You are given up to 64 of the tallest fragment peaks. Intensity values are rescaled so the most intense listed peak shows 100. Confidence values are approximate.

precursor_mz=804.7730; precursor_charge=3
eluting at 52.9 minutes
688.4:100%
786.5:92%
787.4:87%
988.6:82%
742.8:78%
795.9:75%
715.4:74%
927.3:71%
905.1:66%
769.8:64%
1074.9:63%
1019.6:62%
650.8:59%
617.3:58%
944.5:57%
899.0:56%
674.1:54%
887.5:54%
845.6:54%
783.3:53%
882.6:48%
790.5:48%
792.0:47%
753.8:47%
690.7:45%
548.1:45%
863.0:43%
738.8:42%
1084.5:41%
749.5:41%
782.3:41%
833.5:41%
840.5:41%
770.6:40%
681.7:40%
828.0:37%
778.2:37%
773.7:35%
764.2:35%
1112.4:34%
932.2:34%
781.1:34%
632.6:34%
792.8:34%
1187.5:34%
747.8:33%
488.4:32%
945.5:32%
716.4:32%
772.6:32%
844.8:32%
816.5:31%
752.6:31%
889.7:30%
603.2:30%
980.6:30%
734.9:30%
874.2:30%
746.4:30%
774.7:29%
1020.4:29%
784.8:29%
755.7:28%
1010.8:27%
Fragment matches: none
Best match: unknown
Neutral mass: 2411.297 Da

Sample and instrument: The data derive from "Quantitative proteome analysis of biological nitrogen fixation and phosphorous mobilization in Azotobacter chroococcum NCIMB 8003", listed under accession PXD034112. Sample conditions: organism: Azotobacter chroococcum; strain: NCIMB 8003; material: cells. Proteolysis was carried out with trypsin. Setup: Orbitrap Fusion, CID. The fragment scans are low resolution (about ±0.5 m/z).